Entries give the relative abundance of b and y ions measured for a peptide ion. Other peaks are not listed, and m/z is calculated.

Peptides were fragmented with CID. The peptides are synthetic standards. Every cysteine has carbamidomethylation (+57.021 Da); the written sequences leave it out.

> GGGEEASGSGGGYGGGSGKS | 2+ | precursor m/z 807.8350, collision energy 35
1381.525; 8 b18 / 1324.504; 9 b17 / 1314.556; 11 y16 / 1237.472; 8 b16 / 1185.513; 43 y15 / 1180.450; 6 b15 / 1123.429; 9 b14 / 1114.476; 98 y14 /
1066.407; 29 b13 / 1027.444; 100 y13 / 970.422; 36 y12 / 903.344; 9 b12 / 883.390; 59 y11 / 846.322; 7 b11 / 826.369; 25 y10 / 789.301; 52 b10 /
779.324; 7 y19^2+ / 769.348; 21 y9 / 755.314; 23 b19^2+ / 750.813; 20 y18^2+ / 732.279; 18 b9 / 722.303; 4 y17^2+ / 712.326; 19 y8 / 657.781; 6 y16^2+ /
645.247; 9 b8 / 593.260; 2 y15^2+ / 588.226; 19 b7 / 549.263; 46 y7 / 501.194; 19 b6 / 492.241; 14 y6 / 442.199; 1 y11^2+ / 435.220; 9 y5 /
430.157; 10 b5 / 378.198; 6 y4 / 301.114; 6 b4 / 291.166; 5 y3

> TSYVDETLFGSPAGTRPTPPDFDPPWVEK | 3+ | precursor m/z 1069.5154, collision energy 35
1880.902; 3 b18 / 1682.802; 4 b16 / 1530.717; 4 b28^2+ / 1526.701; 3 b15 / 1524.737; 6 y13 / 1509.730; 4 y27^2+ / 1466.195; 4 b27^2+ / 1428.198; 13 y26^2+ /
1427.684; 5 y12 / 1425.653; 1 b14 / 1416.661; 3 b26^2+ / 1378.664; 38 y25^2+ / 1368.632; 8 b13 / 1326.636; 9 y11 / 1323.622; 4 b25^2+ / 1321.150; 7 y24^2+ /
1297.595; 4 b12 / 1275.095; 5 b24^2+ / 1256.629; 26 y23^2+ / 1229.584; 3 y10 / 1226.569; 24 b23^2+ / 1206.105; 35 y22^2+ / 1200.542; 17 b11 / 1169.055; 4 b22^2+ /
1149.563; 100 y21^2+ / 1132.531; 3 y9 / 1113.510; 6 b10 / 1095.521; 8 b21^2+ / 1076.029; 8 y20^2+ / 1056.488; 20 b9 / 1047.518; 55 y19^2+ / 1038.008; 11 b20^2+ /
1017.504; 8 y8 / 1004.002; 75 y18^2+ / 989.481; 6 b19^2+ / 955.476; 7 y17^2+ / 940.955; 13 b18^2+ / 919.957; 26 y16^2+ / 909.420; 15 b8 / 891.446; 21 y15^2+ /
890.431; 4 b17^2+ / 870.436; 5 y7 / 841.905; 3 b16^2+ / 840.923; 12 y14^2+ / 796.336; 7 b7 / 762.872; 4 y13^2+ / 755.409; 92 y6 / 714.346; 2 y12^2+ /
695.288; 4 b6 / 663.822; 15 y11^2+ / 658.356; 4 y5 / 615.295; 3 y10^2+ / 566.246; 3 b5 / 561.303; 2 y4 / 509.256; 1 y8^2+ / 451.219; 3 b4 /
378.208; 1 y6^2+ / 375.224; 2 y3 / 352.150; 2 b3

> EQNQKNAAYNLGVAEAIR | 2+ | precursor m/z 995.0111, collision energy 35
1814.903; 5 b17 / 1731.914; 1 y16 / 1630.782; 5 b15 / 1617.871; 3 y15 / 1501.739; 3 b14 / 1489.812; 23 y14 / 1430.702; 8 b13 / 1361.717; 100 y13 /
1331.634; 1 b12 / 1274.612; 8 b11 / 1247.674; 66 y12 / 1176.637; 69 y11 / 1161.528; 5 b10 / 1105.600; 71 y10 / 1047.485; 7 b9 / 942.537; 58 y9 /
930.490; 18 y17^2+ / 884.422; 8 b8 / 866.460; 36 y16^2+ / 828.494; 27 y8 / 813.385; 8 b7 / 809.439; 11 y15^2+ / 751.373; 3 b14^2+ / 745.410; 11 y14^2+ /
742.348; 5 b6 / 715.410; 59 y7 / 658.388; 11 y6 / 628.305; 3 b5 / 559.320; 36 y5 / 500.210; 3 b4 / 488.283; 10 y4 / 372.151; 1 b3 /
359.240; 11 y3

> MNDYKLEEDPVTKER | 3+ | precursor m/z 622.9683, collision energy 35
1215.622; 2 y10 / 1138.472; 45 b9 / 1102.537; 3 y9 / 1023.445; 10 b8 / 973.495; 4 y8 / 894.403; 8 b7 / 868.429; 65 y14^2+ / 846.893; 7 b14^2+ /
844.452; 6 y7 / 811.407; 63 y13^2+ / 765.360; 3 b6 / 753.894; 38 y12^2+ / 729.425; 30 y6 / 672.362; 10 y11^2+ / 652.276; 2 b5 / 632.373; 14 y5 /
608.314; 15 y10^2+ / 569.740; 8 b9^2+ / 551.772; 16 y9^2+ / 533.304; 62 y4 / 524.181; 3 b4 / 512.226; 1 b8^2+ / 487.251; 10 y8^2+ / 432.257; 8 y3 /
422.730; 23 y7^2+ / 365.216; 100 y6^2+ / 361.118; 8 b3 / 316.690; 3 y5^2+ / 304.162; 3 y2 / 267.156; 2 y4^2+ / 246.091; 4 b2

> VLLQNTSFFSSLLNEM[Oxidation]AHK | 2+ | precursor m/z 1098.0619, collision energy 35
1741.821; 23 y15 / 1693.880; 10 b15 / 1627.778; 37 y14 / 1564.837; 10 b14 / 1526.731; 67 y13 / 1450.794; 10 b13 / 1439.699; 50 y12 / 1337.710; 7 b12 /
1292.630; 83 y11 / 1224.626; 7 b11 / 1145.562; 100 y10 / 1137.594; 7 b10 / 1058.530; 80 y9 / 1050.562; 27 b9 / 1048.528; 13 y18^2+ / 1025.009; 17 b18^2+ /
991.986; 73 y17^2+ / 971.498; 37 y8 / 935.444; 27 y16^2+ / 903.493; 20 b8 / 871.414; 17 y15^2+ / 858.414; 53 y7 / 814.393; 7 y14^2+ / 763.869; 7 y13^2+ /
756.425; 7 b7 / 745.330; 60 y6 / 720.353; 7 y12^2+ / 669.393; 7 b6 / 646.819; 3 y11^2+ / 631.287; 13 y5 / 568.345; 10 b5 / 502.244; 10 y4 /
454.302; 7 b4 / 355.209; 3 y3 / 326.244; 3 b3

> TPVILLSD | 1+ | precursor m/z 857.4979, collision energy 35
756.450; 5 y7 / 724.460; 40 b7 / 659.397; 3 y6 / 637.428; 100 b6 / 560.329; 8 y5 / 524.344; 57 b5 / 447.245; 2 y4 / 411.260; 18 b4 /
334.161; 2 y3 / 298.176; 4 b3

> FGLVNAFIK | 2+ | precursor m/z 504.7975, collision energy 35
862.482; 20 b8 / 861.519; 30 y8 / 804.498; 40 y7 / 691.414; 100 y6 / 592.345; 80 y5 / 478.302; 10 y4 / 417.250; 20 b4 / 402.753; 30 y7^2+ /
318.181; 40 b3 / 205.097; 20 b2

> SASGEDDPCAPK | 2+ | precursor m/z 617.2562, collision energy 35
1087.400; 1 b11 / 1075.436; 18 y10 / 990.347; 44 b10 / 988.404; 19 y9 / 931.383; 11 y8 / 919.310; 6 b9 / 802.340; 37 y7 / 687.313; 16 y6 /
662.226; 19 b7 / 573.740; 10 y11^2+ / 572.286; 42 y5 / 547.199; 9 b6 / 538.222; 100 y10^2+ / 494.706; 2 y9^2+ / 475.233; 2 y4 / 466.195; 1 y8^2+ /
432.173; 9 b5 / 315.203; 7 y3 / 246.108; 3 b3 / 244.166; 27 y2

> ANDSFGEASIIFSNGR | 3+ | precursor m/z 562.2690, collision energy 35
1105.516; 4 b11 / 992.432; 38 b10 / 879.348; 19 b9 / 807.381; 4 y15^2+ / 806.452; 8 y7 / 792.316; 12 b8 / 750.360; 42 y14^2+ / 721.279; 12 b7 /
693.368; 77 y6 / 692.846; 46 y13^2+ / 649.330; 15 y12^2+ / 592.236; 8 b6 / 580.284; 100 y5 / 575.796; 50 y11^2+ / 547.285; 31 y10^2+ / 535.215; 19 b5 /
482.764; 27 y9^2+ / 447.246; 19 y8^2+ / 433.215; 23 y4 / 403.730; 19 y7^2+ / 388.146; 15 b4 / 347.188; 8 y6^2+ / 301.114; 12 b3 / 232.140; 8 y2 /
186.087; 12 b2 / 175.119; 15 y1

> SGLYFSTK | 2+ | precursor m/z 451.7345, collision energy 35
815.430; 4 y7 / 758.408; 25 y6 / 756.356; 2 b7 / 655.309; 2 b6 / 645.324; 100 y5 / 568.277; 5 b5 / 482.261; 39 y4 / 421.208; 16 b4 /
408.219; 1 y7^2+ / 379.708; 21 y6^2+ / 335.193; 10 y3 / 258.145; 27 b3 / 248.160; 2 y2 / 147.113; 2 y1 / 145.061; 6 b2

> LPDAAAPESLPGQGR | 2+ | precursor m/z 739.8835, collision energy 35
1268.623; 2 y13 / 1153.596; 4 y12 / 1082.559; 9 y11 / 1011.522; 26 y10 / 965.494; 14 b10 / 940.485; 100 y9 / 852.410; 2 b9 / 843.432; 2 y8 /
765.378; 2 b8 / 714.389; 9 y7 / 683.341; 14 y14^2+ / 636.335; 1 b7 / 634.815; 5 y13^2+ / 627.357; 5 y6 / 577.302; 2 y12^2+ / 539.282; 27 b6 /
514.273; 28 y5 / 506.265; 1 y10^2+ / 470.746; 2 y9^2+ / 468.245; 9 b5 / 422.220; 6 y8^2+ / 397.208; 4 b4 / 357.698; 1 y7^2+ / 326.171; 1 b3

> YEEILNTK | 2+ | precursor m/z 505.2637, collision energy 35
846.457; 8 y7 / 762.367; 1 b6 / 717.414; 100 y6 / 648.324; 4 b5 / 588.372; 22 y5 / 535.240; 8 b4 / 475.287; 25 y4 / 422.156; 19 b3 /
362.203; 13 y3 / 293.113; 49 b2 / 248.160; 4 y2